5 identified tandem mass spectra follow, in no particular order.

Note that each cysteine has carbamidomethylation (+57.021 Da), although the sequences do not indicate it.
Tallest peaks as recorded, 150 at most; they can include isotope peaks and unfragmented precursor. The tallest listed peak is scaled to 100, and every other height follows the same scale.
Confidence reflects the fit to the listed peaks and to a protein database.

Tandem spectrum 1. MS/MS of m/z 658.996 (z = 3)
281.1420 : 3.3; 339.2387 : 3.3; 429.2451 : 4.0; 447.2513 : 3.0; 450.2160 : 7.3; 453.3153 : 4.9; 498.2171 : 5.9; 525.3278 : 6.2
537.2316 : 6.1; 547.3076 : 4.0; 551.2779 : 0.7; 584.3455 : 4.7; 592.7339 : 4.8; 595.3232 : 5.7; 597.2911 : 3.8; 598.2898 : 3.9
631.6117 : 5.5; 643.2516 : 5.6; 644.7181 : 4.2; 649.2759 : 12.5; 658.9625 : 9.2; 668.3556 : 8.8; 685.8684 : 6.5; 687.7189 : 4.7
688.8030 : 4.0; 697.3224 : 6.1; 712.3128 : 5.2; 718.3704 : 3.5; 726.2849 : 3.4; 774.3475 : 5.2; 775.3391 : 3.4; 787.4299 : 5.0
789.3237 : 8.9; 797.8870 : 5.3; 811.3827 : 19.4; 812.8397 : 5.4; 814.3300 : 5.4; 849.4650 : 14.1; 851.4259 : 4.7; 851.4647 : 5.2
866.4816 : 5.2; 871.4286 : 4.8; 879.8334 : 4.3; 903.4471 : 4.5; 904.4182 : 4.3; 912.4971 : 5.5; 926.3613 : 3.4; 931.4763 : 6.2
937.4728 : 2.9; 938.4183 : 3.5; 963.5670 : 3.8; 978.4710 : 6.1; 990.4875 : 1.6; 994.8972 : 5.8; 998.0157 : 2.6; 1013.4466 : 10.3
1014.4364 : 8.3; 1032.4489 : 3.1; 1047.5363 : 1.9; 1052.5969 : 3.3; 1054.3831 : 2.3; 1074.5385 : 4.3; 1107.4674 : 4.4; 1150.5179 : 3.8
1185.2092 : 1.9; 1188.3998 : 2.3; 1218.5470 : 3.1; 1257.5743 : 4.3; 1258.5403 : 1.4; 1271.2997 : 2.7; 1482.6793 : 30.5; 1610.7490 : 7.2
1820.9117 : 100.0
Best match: GPPLKPQMISDVDFTSDK
Confidence: 99%
Competing matches: -
What each peak is:
y(4) 450.2160
y(5) +F 597.2911
y(6) +D 712.3128
y(7) +V 811.3827
y(9) +SD 1013.4466
y(11) +MI 1257.5743
y(13) +PQ 1482.6793
y(14) +K 1610.7490
y(16) +PL 1820.9117
b(8) 849.4650
y(9)-H2O^2+ 498.2171
int. PLK 339.2387

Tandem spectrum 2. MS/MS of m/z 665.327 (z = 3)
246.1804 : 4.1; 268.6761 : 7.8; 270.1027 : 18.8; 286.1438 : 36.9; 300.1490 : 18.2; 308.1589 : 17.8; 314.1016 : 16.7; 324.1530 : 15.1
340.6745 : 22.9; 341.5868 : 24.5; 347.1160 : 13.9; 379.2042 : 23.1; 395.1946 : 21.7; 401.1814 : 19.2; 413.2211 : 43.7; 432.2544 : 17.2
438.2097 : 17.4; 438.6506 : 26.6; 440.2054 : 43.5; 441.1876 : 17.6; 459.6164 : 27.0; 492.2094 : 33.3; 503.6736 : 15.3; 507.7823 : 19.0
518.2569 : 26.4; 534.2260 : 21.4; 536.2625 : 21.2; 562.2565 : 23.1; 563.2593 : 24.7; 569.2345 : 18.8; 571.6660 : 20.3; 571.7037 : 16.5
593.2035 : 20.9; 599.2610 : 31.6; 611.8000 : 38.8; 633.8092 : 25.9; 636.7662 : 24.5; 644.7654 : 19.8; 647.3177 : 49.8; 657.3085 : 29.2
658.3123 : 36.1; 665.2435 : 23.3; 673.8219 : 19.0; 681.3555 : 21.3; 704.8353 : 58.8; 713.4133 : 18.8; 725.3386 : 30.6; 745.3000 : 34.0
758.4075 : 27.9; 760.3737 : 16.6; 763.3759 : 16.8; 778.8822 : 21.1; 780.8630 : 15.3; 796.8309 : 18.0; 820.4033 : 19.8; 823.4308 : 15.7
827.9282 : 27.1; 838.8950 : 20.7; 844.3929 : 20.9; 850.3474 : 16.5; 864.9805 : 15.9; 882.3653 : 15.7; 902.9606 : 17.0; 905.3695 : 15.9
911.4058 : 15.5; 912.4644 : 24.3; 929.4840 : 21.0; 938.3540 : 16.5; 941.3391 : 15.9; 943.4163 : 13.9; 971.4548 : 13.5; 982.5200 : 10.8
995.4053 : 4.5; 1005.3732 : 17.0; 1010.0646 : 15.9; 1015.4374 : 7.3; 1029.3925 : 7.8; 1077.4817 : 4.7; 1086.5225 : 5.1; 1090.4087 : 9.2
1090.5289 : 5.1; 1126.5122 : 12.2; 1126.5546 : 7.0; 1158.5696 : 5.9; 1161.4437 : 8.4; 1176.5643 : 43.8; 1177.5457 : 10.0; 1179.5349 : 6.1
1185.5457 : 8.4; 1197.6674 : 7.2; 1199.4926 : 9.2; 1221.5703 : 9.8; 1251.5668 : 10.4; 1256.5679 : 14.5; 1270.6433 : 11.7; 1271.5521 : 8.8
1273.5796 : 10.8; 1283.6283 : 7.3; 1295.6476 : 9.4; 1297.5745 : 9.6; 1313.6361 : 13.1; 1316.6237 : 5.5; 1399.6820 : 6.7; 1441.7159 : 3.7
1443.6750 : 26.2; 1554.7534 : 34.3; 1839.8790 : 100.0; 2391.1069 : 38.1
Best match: GPDAVLQHSCVNFHWVK
Confidence: 90%
Competing matches: -
What each peak is:
y(2) +VK 246.1804
y(3) +W 432.2544
y(7) 929.4840
y(9) +SC 1176.5643
y(10) +H 1313.6361
y(10)^2+ 657.3085
y(12) +LQ 1554.7534
y(15) +DAV 1839.8790
b(3) +GPD 270.1027
b(5) +AV 440.2054
b(7) +LQ 681.3555
y(7)-NH3 912.4644
y(9)-H2O 1158.5696

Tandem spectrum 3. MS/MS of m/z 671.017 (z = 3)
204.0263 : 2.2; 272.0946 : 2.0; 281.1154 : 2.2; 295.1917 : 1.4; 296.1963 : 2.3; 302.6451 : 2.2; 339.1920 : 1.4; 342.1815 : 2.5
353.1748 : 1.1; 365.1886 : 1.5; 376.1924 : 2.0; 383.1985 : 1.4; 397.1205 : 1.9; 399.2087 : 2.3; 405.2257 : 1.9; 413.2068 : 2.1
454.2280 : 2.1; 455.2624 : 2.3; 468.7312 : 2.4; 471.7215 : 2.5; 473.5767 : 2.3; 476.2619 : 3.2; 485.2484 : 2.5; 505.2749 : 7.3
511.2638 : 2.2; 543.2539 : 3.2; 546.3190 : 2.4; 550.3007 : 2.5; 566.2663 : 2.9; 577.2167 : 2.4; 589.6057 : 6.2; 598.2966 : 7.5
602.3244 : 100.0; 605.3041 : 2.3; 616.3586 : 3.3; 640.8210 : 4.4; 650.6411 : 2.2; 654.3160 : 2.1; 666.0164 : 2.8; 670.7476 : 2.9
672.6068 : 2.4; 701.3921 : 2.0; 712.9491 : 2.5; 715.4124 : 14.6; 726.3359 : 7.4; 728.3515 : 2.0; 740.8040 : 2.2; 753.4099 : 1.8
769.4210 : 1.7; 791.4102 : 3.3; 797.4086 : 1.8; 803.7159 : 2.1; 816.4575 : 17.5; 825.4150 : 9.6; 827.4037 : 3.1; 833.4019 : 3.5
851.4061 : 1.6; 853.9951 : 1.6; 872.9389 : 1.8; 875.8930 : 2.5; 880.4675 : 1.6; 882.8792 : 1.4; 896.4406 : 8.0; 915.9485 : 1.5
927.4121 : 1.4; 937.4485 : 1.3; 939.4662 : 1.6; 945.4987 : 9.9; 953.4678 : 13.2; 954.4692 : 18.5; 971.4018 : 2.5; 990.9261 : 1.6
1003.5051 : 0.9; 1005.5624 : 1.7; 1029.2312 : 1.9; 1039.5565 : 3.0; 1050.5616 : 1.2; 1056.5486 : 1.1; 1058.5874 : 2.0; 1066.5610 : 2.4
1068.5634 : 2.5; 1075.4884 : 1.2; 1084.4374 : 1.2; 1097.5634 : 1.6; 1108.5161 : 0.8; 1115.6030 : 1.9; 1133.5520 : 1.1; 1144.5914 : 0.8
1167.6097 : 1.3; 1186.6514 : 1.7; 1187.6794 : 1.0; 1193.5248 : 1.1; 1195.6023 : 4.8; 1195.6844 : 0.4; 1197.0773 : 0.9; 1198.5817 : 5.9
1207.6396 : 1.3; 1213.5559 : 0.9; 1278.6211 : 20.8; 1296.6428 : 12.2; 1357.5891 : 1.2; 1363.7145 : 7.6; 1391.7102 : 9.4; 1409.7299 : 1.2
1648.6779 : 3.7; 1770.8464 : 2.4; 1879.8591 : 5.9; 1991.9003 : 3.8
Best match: KNPSDPSVAGLETIPTATGR
Confidence: 90%
Competing matches: -
What each peak is:
y(5) 505.2749
y(6) +P 602.3244
y(7) +I 715.4124
y(8) +T 816.4575
y(9) +E 945.4987
y(10) +L 1058.5874
y(11) +G 1115.6030
y(12) +A 1186.6514
b(7) 726.3359
b(8) +V 825.4150
b(8)^2+ 413.2068
b(9) +A 896.4406
b(10) +G 953.4678
b(11) +L 1066.5610
b(12) +E 1195.6023
b(12)^2+ 598.2966
b(13) +T 1296.6428
b(14) +I 1409.7299
b(10)-NH3^2+ 468.7312
b(13)-H2O 1278.6211
b(14)-H2O 1391.7102

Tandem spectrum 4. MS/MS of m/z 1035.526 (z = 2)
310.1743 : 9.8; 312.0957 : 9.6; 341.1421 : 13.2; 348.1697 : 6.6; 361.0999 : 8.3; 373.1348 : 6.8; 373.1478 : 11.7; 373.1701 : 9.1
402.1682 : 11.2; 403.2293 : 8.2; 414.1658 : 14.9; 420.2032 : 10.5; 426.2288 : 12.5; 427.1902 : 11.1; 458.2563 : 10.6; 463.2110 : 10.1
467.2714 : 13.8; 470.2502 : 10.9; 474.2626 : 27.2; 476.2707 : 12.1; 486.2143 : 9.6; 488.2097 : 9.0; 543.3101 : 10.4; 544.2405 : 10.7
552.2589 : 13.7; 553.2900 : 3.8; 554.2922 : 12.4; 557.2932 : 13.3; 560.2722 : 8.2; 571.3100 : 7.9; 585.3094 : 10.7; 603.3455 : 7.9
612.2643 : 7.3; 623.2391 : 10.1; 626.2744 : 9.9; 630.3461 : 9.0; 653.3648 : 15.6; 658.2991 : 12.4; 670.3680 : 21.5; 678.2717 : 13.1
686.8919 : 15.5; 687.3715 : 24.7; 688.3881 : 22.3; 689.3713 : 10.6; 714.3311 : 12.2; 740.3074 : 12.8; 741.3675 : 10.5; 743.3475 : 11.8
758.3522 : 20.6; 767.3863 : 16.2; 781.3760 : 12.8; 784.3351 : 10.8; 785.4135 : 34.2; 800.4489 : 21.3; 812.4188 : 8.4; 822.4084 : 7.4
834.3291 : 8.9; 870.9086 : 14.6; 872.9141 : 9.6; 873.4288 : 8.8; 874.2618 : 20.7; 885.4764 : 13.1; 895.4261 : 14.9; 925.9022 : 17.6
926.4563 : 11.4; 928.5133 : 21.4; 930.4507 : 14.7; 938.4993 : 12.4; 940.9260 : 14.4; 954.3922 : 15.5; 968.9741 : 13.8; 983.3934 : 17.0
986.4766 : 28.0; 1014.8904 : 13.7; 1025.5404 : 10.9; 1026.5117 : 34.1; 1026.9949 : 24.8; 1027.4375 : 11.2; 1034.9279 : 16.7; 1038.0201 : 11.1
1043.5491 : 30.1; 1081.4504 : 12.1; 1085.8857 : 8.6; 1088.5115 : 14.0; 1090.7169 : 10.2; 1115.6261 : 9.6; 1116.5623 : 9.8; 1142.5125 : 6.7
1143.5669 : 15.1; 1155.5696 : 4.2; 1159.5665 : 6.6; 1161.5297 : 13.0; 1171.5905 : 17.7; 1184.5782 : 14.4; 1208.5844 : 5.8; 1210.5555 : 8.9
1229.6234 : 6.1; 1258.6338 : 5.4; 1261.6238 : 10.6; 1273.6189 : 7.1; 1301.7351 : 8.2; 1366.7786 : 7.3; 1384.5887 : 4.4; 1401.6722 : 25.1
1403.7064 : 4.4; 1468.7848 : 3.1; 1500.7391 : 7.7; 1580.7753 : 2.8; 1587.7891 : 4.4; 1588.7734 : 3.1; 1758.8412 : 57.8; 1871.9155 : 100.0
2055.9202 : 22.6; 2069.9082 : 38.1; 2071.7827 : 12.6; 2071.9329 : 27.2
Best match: VVLGDSVDGGGADQLGGVAEVR
Confidence: 99%
Competing matches: -
What each peak is:
y(3) +EVR 403.2293
y(4) +A 474.2626
y(6) +GV 630.3461
y(7) +G 687.3715
y(8) +L 800.4489
y(9) +Q 928.5133
y(10) +D 1043.5491
y(12) +GA 1171.5905
y(19) 1758.8412
y(20) +L 1871.9155
b(6) 571.3100
b(7) +V 670.3680
b(8) +D 785.4135
b(13) 1142.5125
y(10)-H2O 1025.5404
y(16)-H2O^2+ 741.3675
y(19)-H2O^2+ 870.9086
b(6)-H2O 553.2900
b(8)-H2O 767.3863
a(6) 543.3101
p-H2O^2+ 1026.5117
p-NH3^2+ 1026.9949
int. LGDS 373.1701

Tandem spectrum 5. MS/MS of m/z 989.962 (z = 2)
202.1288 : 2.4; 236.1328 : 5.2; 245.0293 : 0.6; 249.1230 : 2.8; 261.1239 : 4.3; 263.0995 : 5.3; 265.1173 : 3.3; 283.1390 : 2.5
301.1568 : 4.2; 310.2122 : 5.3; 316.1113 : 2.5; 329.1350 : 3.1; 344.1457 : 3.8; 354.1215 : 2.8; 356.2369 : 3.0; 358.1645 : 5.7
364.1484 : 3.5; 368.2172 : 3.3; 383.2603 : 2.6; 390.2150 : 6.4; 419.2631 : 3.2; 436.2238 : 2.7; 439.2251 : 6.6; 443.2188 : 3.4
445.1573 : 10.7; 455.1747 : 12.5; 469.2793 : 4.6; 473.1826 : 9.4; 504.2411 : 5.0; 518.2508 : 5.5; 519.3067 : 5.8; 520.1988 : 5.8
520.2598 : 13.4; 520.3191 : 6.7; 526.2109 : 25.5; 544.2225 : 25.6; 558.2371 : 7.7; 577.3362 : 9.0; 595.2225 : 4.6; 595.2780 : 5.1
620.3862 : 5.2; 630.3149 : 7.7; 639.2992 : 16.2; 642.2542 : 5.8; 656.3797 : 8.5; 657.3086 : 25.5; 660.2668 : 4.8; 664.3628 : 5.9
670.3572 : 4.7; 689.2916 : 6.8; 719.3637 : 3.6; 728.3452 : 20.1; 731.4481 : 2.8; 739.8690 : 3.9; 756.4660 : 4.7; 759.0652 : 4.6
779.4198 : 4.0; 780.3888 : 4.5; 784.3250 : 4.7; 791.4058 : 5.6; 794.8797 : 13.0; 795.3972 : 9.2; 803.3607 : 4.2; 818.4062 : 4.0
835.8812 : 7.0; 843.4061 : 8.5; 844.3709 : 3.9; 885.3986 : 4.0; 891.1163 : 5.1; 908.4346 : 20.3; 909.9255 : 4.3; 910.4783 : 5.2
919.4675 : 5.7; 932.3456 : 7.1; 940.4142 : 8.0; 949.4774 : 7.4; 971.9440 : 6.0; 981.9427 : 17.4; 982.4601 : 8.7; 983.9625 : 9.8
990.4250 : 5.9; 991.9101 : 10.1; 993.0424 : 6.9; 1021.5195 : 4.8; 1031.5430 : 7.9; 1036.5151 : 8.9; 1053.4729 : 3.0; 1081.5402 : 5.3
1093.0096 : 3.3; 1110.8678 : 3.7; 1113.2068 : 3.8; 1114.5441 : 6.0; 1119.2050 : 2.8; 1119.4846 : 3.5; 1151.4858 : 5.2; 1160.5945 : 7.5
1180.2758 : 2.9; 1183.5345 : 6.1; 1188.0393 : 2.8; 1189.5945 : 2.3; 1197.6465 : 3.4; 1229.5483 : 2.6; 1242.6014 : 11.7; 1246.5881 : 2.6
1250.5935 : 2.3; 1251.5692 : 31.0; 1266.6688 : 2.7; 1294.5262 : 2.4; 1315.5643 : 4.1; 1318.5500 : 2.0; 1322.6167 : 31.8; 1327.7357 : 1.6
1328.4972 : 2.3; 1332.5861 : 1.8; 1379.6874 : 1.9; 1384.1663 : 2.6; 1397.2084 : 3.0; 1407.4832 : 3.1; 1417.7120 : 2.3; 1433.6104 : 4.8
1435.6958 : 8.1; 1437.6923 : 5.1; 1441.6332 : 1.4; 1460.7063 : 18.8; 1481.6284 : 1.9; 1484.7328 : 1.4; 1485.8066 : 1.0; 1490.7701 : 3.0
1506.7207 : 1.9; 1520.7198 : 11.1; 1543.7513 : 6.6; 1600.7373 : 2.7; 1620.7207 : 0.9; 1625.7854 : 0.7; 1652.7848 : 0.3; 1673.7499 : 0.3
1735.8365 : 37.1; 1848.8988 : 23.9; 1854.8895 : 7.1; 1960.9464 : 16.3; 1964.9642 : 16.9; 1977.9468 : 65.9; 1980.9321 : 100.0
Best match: EVDEALADDLEDSFPSVK
Confidence: 99%
Competing matches: -
What each peak is:
y(5) 577.3362
y(6) +S 664.3628
y(8) +ED 908.4346
y(9) +L 1021.5195
y(11) +DD 1251.5692
y(12) +A 1322.6167
y(13) +L 1435.6958
y(14) +A 1506.7207
y(15)^2+ +E 818.4062
b(3) +EVD 344.1457
b(4) +E 473.1826
b(5) +A 544.2225
b(6) +L 657.3086
b(7) +A 728.3452
b(12) 1315.5643
y(13)-H2O 1417.7120
b(4)-H2O 455.1747
b(5)-H2O 526.2109
b(6)-H2O 639.2992
b(10)-H2O 1053.4729
int. DEA 316.1113

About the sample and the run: This one is from Mus musculus. Digestion: trypsin. Mass spectrometer: timsTOF Pro. These are deconvoluted peaks, so an ion of higher charge, the precursor included, can appear at its 1+ m/z.